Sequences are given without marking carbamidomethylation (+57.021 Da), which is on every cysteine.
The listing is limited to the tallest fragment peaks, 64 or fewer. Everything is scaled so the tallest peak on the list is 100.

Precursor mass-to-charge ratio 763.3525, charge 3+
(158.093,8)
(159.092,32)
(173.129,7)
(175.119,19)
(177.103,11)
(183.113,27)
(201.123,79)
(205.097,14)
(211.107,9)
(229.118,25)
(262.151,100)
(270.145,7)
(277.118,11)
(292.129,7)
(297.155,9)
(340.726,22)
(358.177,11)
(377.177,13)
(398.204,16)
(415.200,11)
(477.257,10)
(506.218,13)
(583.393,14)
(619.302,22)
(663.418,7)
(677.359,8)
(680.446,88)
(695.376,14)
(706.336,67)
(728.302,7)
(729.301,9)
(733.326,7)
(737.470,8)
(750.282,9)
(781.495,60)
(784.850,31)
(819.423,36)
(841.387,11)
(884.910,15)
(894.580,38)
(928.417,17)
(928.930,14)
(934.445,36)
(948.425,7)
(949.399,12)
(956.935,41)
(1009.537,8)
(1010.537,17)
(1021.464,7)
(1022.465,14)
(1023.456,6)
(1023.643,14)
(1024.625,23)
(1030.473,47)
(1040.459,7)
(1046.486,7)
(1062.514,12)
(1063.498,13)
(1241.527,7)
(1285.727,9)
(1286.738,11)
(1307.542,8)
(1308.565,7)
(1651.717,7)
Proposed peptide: unassigned
Measured neutral mass: 2287.036 Da

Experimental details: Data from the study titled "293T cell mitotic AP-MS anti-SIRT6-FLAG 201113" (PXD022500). The sample was obtained from Homo sapiens. Sample details: strain: HEK293T; material: cells; treatment: paclitaxel (mitotic arrest); time: mitosis; medium: DMEM with 10% fetal bovine serum; extract: anti-FLAG immunoprecipitation, in-gel digest. Digested with trypsin. The peptide ions were fragmented by HCD; the mass spectrometer was Q Exactive HF.